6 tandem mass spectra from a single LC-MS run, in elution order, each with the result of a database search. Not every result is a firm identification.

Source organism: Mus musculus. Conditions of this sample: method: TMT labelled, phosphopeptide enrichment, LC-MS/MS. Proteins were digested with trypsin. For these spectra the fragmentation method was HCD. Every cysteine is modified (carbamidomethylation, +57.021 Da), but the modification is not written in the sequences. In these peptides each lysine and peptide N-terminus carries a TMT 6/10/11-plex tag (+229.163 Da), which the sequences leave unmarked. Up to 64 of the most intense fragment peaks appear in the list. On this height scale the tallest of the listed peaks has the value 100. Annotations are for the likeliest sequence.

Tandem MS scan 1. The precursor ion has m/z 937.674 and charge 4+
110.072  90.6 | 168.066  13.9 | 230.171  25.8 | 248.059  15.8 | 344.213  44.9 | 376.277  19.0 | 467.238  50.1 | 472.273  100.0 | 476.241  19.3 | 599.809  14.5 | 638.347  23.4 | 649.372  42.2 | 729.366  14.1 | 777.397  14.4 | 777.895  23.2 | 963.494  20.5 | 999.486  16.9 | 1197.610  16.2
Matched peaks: 376.277 y1 +K, 649.372 y4 +SGE, 963.494 y7 +GQE, 1197.610 y9 +PH, 777.397 y13 2+, 344.213 b1 +N, 472.273 b2 +Q, 638.347 b4-H3PO4, 110.072 immonium H, 230.171 tag ion, 777.895 y13 2+ isotope
Call: NQPS(ph)PDTAASQTQSS(ph)PAHPSATPHGQESGEK (0.45); or NQPS(ph)PDTAASQTQS(ph)SPAHPSATPHGQESGEK (0.10); or NQPS(ph)PDTAAS(ph)QTQSSPAHPSATPHGQESGEK (0.10); or NQPS(ph)PDTAASQT(ph)QSSPAHPSATPHGQESGEK (0.05)

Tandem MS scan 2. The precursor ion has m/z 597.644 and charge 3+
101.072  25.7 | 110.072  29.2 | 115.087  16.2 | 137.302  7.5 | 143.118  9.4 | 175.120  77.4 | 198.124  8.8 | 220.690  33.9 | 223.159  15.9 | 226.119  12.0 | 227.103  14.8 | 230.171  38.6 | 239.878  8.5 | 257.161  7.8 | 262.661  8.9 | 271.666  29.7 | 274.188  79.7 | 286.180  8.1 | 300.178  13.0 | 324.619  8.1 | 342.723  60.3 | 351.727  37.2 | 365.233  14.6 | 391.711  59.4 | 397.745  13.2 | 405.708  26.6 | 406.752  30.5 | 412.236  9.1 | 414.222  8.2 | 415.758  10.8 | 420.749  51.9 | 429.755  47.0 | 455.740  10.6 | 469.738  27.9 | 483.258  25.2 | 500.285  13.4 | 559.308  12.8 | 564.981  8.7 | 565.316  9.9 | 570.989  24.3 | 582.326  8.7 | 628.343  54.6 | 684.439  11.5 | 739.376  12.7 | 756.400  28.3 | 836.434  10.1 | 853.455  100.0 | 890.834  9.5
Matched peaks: 175.120 y1 +R, 274.188 y2 +V, 500.285 y4 +PE, 628.343 y6 +GA, 756.400 y7 +Q, 853.455 y8 +P, 405.708 b5 2+, 469.738 b6 2+ +Q, 257.161 y2-NH3, 483.258 y4-NH3, 739.376 y7-NH3, 836.434 y8-NH3, 271.666 b3-H3PO4 2+, 300.178 b4-H3PO4 2+, 420.749 b6-H3PO4 2+, 564.981 prec-H3PO4 3+, 198.124 QP-CO internal, 226.119 QP internal, 227.103 PE internal, 101.072 immonium Q, 230.171 tag ion, 565.316 prec-H3PO4 3+ isotope
Call: RSS(ph)GLQPQGAPEVR (0.65); or RS(ph)SGLQPQGAPEVR (0.30)

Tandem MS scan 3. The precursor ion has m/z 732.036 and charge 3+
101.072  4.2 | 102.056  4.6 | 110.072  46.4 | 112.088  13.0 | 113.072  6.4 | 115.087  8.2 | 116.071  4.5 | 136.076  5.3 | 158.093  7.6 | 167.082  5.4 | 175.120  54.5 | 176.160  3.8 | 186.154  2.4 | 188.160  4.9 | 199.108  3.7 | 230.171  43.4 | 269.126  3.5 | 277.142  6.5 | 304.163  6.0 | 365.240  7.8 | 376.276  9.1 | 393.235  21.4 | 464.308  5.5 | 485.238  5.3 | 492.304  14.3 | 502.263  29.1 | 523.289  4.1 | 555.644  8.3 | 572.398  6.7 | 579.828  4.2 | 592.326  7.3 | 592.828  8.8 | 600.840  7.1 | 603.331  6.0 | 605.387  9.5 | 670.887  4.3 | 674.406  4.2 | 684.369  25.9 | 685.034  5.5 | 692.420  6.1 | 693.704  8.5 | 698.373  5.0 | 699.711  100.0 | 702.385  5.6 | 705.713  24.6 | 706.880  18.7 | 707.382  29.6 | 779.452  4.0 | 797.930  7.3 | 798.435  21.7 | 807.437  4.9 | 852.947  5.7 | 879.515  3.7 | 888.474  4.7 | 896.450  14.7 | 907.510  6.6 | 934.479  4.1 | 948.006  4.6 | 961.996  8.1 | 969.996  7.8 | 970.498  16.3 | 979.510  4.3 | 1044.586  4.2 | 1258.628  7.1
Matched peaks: 175.120 y1 +R, 304.163 y2 +E, 502.263 y4 +PT, 393.235 b1 +Y, 492.304 b2 +V, 605.387 b3 +L, 692.420 b4 +S, 779.452 b5 +S, 907.510 b6 +Q, 600.840 b8 2+ +HR, 706.880 b10 2+ +PD, 158.093 y1-NH3, 485.238 y4-NH3, 684.369 y6-H3PO4, 896.450 y8-H3PO4, 674.406 b4-H2O, 592.326 b8-NH3 2+, 698.373 b10-NH3 2+, 797.930 b12-H3PO4 2+, 365.240 a1, 464.308 a2, 879.515 a6, 199.108 PT internal, 101.072 immonium Q, 102.056 immonium E, 110.072 immonium H, 112.088 immonium R-NH3, 136.076 immonium Y, 230.171 tag ion, 592.828 b8-NH3 2+ isotope, 707.382 b10 2+ isotope
Call: YVLSSQHRPDIS(ph)PTER (0.99)

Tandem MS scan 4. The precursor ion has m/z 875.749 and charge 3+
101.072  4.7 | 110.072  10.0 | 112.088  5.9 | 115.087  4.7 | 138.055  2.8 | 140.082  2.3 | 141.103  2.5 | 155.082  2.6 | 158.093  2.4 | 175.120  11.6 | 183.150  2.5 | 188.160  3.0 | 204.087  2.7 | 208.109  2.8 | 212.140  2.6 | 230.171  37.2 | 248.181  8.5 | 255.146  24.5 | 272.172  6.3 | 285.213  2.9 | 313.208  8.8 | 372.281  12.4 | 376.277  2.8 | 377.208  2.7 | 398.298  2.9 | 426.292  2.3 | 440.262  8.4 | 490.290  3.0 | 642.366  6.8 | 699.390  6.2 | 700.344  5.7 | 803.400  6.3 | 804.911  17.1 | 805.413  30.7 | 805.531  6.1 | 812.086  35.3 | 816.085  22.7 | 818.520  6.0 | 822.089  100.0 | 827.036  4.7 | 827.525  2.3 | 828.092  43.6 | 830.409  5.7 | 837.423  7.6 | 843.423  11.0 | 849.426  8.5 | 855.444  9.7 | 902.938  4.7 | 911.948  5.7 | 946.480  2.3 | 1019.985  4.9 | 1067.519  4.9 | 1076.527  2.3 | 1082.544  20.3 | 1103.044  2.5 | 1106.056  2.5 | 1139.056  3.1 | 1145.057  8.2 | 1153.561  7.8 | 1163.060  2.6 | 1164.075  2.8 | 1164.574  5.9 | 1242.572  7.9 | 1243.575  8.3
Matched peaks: 175.120 y1 +R, 272.172 y2 +P, 440.262 y4 +PA, 1082.544 y10, 1242.572 y11 +C, 804.911 y14 2+ +PIR, 377.208 b1 +M(ox), 490.290 b2 +I, 158.093 y1-NH3, 255.146 y2-NH3, 911.948 y17-NH3 2+, 426.292 b2-CH4SO, 101.072 immonium Q, 112.088 immonium R-NH3, 230.171 tag ion, 805.413 y14 2+ isotope, 1243.575 y11 isotope
Call: M(ox)IS(ph)EGSSPIRCPGQCLSPAPR (0.45); or M(ox)ISEGSS(ph)PIRCPGQCLSPAPR (0.35); or M(ox)ISEGS(ph)SPIRCPGQCLSPAPR (0.10)

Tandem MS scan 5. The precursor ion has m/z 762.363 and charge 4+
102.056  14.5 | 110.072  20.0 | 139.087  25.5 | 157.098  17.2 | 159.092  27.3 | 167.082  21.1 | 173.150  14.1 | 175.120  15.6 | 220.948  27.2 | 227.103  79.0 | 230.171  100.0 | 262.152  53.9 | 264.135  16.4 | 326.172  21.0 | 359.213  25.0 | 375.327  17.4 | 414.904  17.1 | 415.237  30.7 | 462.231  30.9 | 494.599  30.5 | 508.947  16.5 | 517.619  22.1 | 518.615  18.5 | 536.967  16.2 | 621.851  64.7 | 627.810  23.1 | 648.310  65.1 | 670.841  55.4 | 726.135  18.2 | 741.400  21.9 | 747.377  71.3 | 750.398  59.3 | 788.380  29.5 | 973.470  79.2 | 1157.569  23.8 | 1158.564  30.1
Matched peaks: 175.120 y1 +R, 262.152 y2 +S, 462.231 y4 +AE, 648.310 y5 +W, 747.377 y6 +V, 973.470 y8 +PE, 1157.569 y10 +PS, 627.810 y11 2+ +P, 359.213 b1 +E, 670.841 b7 2+, 788.380 b5-H3PO4, 621.851 b7-H3PO4 2+, 227.103 PE internal, 326.172 PEV internal, 102.056 immonium E, 159.092 immonium W, 230.171 tag ion, 1158.564 y10 isotope
Call: ECS(ph)LSPKSTS(ph)PPPSPEVWAESR (0.35); or ECSLS(ph)PKSTS(ph)PPPSPEVWAESR (0.35); or ECS(ph)LSPKS(ph)TSPPPSPEVWAESR (0.05); or ECSLS(ph)PKS(ph)TSPPPSPEVWAESR (0.05)

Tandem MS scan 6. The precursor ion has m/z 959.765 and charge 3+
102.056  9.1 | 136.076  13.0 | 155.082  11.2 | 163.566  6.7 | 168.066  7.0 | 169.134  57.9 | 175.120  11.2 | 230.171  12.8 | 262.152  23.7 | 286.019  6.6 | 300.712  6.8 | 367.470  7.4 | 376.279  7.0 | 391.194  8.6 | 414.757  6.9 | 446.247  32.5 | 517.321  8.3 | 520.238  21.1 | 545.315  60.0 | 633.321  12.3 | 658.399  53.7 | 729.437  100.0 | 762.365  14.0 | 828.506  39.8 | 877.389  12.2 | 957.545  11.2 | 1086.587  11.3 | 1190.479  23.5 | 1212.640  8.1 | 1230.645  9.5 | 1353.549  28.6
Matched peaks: 175.120 y1 +R, 262.152 y2 +S, 391.194 y3 +E, 520.238 y4 +E, 633.321 y5 +L, 762.365 y6 +E, 877.389 y7 +D, 446.247 b2 +SE, 545.315 b3 +V, 658.399 b4 +I, 729.437 b5 +A, 828.506 b6 +V, 957.545 b7 +E, 1086.587 b8 +E, 1230.645 b10 +SG, 1190.479 y10-H3PO4, 1353.549 y11-H3PO4, 1212.640 b10-H2O, 517.321 a3, 155.082 GP internal, 102.056 immonium E, 136.076 immonium Y, 230.171 tag ion
Call: SEVIAVEESGPVYDS(ph)EDELEESR (0.99)